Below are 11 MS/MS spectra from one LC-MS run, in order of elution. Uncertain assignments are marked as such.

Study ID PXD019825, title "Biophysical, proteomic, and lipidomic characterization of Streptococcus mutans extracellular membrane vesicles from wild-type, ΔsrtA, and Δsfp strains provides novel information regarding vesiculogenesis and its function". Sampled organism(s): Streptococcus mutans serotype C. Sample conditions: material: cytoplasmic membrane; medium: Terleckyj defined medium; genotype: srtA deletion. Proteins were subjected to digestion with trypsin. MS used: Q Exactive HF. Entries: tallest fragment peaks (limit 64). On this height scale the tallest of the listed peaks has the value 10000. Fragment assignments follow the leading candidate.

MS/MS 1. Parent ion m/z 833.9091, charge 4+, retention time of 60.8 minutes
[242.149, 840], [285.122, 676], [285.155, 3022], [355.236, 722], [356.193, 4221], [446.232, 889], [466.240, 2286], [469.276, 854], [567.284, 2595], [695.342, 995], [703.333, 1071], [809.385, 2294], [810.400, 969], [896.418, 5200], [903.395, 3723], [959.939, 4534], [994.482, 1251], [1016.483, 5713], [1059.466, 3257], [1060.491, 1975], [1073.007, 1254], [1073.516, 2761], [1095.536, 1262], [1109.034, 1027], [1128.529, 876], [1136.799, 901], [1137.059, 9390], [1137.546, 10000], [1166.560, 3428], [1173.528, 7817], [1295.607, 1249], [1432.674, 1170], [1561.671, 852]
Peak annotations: 466.240 is y4; 567.284 is y5; 695.342 is y6; 809.385 is y7; 896.418 is y8; 1059.466 is y9; 1073.516 is y31^3; 1137.059 is b23^2; 1173.528 is y10
Peptide matches: {"LTSSQSAGKDVSNTIAISGNNINYSNQTGYAR isolated at M+1": "75%"}

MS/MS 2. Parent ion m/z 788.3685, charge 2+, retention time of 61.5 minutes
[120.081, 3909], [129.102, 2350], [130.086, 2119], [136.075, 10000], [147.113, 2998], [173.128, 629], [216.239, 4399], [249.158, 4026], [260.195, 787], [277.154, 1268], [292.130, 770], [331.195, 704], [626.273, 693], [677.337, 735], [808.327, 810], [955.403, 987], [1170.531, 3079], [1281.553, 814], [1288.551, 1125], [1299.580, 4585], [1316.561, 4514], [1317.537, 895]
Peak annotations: 129.102 is y1-18; 130.086 is y1-17; 136.075 is immonium Y; 147.113 is y1; 249.158 is a2; 260.195 is y2; 277.154 is b2; 1170.531 is y10; 1288.551 is a11; 1299.580 is y11; 1316.561 is b11
Peptide matches: {"YLEGEEITETELK, carrying a sodium ion in place of a proton (+21.982 Da) at an undetermined site": "40%"}

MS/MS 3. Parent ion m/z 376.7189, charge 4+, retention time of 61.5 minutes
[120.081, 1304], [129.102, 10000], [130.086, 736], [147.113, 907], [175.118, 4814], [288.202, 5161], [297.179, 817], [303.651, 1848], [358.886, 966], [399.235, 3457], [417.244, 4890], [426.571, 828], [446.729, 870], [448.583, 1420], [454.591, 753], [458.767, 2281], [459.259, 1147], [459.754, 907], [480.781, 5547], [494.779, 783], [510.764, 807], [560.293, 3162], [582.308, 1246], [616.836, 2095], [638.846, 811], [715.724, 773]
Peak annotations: no ion series assigned
Peptide matches: no confident match

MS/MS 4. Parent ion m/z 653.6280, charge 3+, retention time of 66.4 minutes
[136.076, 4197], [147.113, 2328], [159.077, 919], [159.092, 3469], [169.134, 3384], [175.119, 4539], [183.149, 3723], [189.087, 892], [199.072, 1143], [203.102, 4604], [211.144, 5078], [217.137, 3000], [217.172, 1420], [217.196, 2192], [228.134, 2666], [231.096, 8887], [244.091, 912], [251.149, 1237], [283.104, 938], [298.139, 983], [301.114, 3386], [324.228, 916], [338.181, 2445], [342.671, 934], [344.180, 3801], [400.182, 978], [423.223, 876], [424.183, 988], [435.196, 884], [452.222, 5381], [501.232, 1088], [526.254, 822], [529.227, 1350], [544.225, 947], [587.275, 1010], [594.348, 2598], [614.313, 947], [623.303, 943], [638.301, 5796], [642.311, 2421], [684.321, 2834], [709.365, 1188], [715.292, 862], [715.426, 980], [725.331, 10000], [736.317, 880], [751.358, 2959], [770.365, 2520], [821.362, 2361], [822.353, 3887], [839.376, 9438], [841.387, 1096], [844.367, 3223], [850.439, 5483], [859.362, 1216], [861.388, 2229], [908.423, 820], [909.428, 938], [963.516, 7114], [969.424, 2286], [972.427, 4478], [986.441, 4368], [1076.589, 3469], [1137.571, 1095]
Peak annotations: 136.076 is immonium Y; 159.092 is immonium W; 175.119 is y1; 217.137 is a2; 244.091 is internal DQ; 251.149 is internal HL; 338.181 is y2; 435.196 is y3-17; 452.222 is y3; 501.232 is a4; 529.227 is b4; 614.313 is a5; 638.301 is y4; 642.311 is b5; 725.331 is y5; 821.362 is y6-18; 822.353 is y6-17; 839.376 is y6; 844.367 is b7; 908.423 is b8-64; 909.428 is b8-64 M+1; 969.424 is y7-17; 972.427 is b8; 986.441 is y7
Peptide matches: {"IMM[Oxidation]HLSDQFNSWNYR isolated at M+1": "60%", "IM[Oxidation]MHLSDQFNSWNYR isolated at M+1": "35%"}
The doubt is over which residue is modified.

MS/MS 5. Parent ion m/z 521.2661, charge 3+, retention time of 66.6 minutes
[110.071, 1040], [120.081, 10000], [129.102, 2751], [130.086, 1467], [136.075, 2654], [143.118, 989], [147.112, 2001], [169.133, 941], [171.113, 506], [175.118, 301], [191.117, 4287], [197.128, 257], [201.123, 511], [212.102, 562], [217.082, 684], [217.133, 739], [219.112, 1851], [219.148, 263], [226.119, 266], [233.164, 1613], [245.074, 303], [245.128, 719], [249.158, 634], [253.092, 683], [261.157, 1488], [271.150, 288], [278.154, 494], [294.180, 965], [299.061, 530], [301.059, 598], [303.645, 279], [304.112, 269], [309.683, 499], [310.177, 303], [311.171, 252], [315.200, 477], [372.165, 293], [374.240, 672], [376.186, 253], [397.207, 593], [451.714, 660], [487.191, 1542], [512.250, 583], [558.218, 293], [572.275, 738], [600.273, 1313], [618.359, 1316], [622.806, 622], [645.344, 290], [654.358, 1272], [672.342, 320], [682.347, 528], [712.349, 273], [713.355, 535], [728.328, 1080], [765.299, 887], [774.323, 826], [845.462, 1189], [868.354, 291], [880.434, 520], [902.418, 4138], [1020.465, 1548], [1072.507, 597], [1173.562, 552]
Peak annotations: no ion series assigned
Peptide matches: no confident match

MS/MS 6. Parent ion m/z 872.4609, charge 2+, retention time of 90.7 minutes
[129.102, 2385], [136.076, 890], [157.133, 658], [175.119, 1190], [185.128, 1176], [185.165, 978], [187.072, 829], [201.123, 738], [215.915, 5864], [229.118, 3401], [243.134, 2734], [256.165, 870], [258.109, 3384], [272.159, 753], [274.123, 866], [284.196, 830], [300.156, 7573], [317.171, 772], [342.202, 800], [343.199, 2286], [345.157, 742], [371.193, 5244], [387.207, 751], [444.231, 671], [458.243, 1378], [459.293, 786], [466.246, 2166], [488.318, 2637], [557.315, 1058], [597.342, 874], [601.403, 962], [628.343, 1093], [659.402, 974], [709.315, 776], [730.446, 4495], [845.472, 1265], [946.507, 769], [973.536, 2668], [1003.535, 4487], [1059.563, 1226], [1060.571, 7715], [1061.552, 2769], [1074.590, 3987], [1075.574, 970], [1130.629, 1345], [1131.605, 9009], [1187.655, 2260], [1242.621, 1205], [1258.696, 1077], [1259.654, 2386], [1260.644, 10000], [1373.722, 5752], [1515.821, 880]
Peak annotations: 157.133 is internal AL-28; 175.119 is y1; 185.128 is internal AL; 187.072 is internal DA; 201.123 is a2; 229.118 is b2; 243.134 is internal LE; 256.165 is internal AAL; 258.109 is internal DAA; 272.159 is a3; 300.156 is b3; 343.199 is a4; 371.193 is b4; 488.318 is y4; 601.403 is y5; 730.446 is y6; 845.472 is y7; 973.536 is y8; 1060.571 is y9; 1131.605 is y10; 1242.621 is y11-18; 1260.644 is y11; 1373.722 is y12
Peptide matches: {"LDAALEASQN[Deamidated]ELSLIR": "99%"}
Error: +1.3 ppm | Cleavages seen: 12 of 15

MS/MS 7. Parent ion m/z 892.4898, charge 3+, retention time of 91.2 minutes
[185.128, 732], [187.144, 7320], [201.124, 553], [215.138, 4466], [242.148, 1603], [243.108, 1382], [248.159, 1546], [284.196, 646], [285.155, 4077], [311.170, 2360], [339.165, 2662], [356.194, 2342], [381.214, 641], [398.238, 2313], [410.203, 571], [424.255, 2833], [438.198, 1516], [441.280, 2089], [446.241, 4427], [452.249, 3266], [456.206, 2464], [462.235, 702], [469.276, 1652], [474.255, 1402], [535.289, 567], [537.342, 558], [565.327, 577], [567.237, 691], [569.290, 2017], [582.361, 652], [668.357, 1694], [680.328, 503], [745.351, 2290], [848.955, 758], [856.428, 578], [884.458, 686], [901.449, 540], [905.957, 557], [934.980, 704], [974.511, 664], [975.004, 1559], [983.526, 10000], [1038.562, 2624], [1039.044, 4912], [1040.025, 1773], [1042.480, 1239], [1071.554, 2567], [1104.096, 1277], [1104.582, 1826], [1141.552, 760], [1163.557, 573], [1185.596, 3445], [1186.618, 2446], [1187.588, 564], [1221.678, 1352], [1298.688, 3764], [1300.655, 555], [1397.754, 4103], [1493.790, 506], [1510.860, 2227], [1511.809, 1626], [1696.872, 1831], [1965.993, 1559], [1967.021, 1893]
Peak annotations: 185.128 is b2; 242.148 is internal LQ; 243.108 is internal ANG; 248.159 is y2; 284.196 is internal GLL; 285.155 is internal NGL; 339.165 is b4-17; 356.194 is b4; 398.238 is internal NGLL; 441.280 is a5; 452.249 is b5-17; 456.206 is internal PTAGE; 469.276 is b5; 474.255 is y4; 565.327 is b6-17; 569.290 is internal PTAGEI; 582.361 is b6; 745.351 is y6; 848.955 is y15^2; 884.458 is y16^2; 901.449 is y7; 974.511 is y18-18^2; 975.004 is y18-17^2; 983.526 is y18^2; 1038.562 is y19-18^2; 1039.044 is y19-17^2; 1071.554 is y9; 1104.096 is y20^2; 1185.596 is y10; 1298.688 is y11; 1397.754 is y12; 1493.790 is y13-17; 1510.860 is y13
Peptide matches: {"LANGLLQPTAGEIVINGLRPC[Propionamide]PETK": "75%"}

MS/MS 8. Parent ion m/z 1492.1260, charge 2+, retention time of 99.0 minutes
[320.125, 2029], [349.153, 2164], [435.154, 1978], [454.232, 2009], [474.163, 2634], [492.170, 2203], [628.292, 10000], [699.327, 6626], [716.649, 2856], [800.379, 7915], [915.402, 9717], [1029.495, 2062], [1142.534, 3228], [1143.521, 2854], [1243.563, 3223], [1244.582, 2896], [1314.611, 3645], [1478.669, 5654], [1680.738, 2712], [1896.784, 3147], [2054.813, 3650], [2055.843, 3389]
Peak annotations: 320.125 is internal N[Deamidated]GF; 454.232 is y4; 474.163 is b5-18; 492.170 is b5; 628.292 is y6; 699.327 is y7; 800.379 is y8; 915.402 is y9; 1142.534 is y11; 1243.563 is y12; 1314.611 is y13
Peptide matches: {"GN[Deamidated]GFDYFQSASESDYATNLDTASSSGYK": "55%", "GNGFDYFQSASESDYATN[Deamidated]LDTASSSGYK": "20%"}
The doubt is over which residue is modified.

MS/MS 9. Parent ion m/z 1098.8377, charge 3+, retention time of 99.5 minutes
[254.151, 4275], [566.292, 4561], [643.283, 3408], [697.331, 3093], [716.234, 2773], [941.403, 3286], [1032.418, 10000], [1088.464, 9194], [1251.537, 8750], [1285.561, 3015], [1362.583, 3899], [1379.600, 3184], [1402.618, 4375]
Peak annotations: 566.292 is y5; 643.283 is b12-18^2; 697.331 is y6; 941.403 is y8; 1032.418 is b9; 1088.464 is y9; 1251.537 is y10; 1285.561 is b12-18; 1362.583 is y11-17; 1379.600 is y11; 1402.618 is b13
Peptide matches: {"HFNNGEM[Oxidation]SVGLTVIDGQVQYFDEMGYQAK isolated at M+1": "90%"}
Cleavages seen: 8 of 28

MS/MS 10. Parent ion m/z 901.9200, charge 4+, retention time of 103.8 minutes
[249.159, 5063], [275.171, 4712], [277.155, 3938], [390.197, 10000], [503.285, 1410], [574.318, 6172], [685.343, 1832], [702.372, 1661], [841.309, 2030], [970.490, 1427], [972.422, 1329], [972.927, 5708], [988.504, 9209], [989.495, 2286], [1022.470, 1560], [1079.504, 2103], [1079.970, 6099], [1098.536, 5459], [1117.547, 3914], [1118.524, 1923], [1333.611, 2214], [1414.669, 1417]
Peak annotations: 275.171 is y3; 390.197 is y4; 503.285 is y5; 574.318 is y6; 685.343 is y7-17; 702.372 is y7; 841.309 is b7; 970.490 is y10-18; 972.927 is b17^2; 988.504 is y10; 1022.470 is b18^2; 1079.970 is b19^2; 1117.547 is y11; 1333.611 is y13
Peptide matches: {"HGESEWN[Deamidated]KANLFTGWADVDLSEEGTQQAIDAGK": "80%"}

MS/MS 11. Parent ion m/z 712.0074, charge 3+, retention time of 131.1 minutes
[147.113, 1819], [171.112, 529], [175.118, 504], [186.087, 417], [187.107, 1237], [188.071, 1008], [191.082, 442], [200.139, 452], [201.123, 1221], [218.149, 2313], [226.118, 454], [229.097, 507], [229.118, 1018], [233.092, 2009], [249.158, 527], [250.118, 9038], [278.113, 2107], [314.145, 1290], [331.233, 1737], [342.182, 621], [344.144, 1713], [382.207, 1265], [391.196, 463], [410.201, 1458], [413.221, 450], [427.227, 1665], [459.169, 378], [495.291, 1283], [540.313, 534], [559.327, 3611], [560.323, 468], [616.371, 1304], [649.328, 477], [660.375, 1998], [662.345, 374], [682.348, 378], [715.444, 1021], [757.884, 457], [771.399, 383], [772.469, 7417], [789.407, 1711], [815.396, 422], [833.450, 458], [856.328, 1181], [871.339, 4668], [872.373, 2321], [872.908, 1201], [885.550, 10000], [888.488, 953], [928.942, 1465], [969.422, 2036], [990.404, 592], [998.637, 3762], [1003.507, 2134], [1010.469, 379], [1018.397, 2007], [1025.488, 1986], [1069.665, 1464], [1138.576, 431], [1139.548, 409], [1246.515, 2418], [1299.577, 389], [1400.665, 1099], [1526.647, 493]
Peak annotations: 147.113 is y1; 200.139 is y2-18; 201.123 is y2-17; 218.149 is y2; 229.118 is internal LD; 250.118 is a2; 278.113 is b2; 331.233 is y3; 342.182 is internal PML; 344.144 is internal LDD; 391.196 is b3; 413.221 is internal PMLA; 559.327 is y5; 660.375 is y6; 771.399 is y7-18; 789.407 is y7; 871.339 is b7; 888.488 is y8; 928.942 is y16^2; 1003.507 is y9; 1010.469 is y17^2; 1018.397 is b8; 1246.515 is b10; 1400.665 is y12
Peptide matches: {"NYLDDLDFIDVETPMLAK, carrying a sodium ion in place of a proton (+21.982 Da) at an undetermined site": "90%"}